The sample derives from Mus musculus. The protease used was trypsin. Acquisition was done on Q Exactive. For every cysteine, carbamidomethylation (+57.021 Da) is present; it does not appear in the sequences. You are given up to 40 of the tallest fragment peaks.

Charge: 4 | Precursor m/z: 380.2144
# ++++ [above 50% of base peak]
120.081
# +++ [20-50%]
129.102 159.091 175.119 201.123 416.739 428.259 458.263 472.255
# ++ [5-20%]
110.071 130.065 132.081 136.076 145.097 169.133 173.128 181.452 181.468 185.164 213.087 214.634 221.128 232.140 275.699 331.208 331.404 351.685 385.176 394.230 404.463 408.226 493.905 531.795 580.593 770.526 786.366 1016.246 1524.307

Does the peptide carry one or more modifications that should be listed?
No, none.

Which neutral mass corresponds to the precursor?
That works out to 1516.828 Da: (m/z − 1.00728) × 4.

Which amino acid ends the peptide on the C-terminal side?
The residue is arginine (R).

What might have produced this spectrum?
SRSSRAGLQFPVGR (99%)

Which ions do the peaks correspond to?
175.12 y1; 232.14 y2; 331.21 y3; 428.26 y4; 214.63 y4²⁺; 351.69 b7²⁺; 408.23 b8²⁺; 472.26 b9²⁺; 120.08 immonium F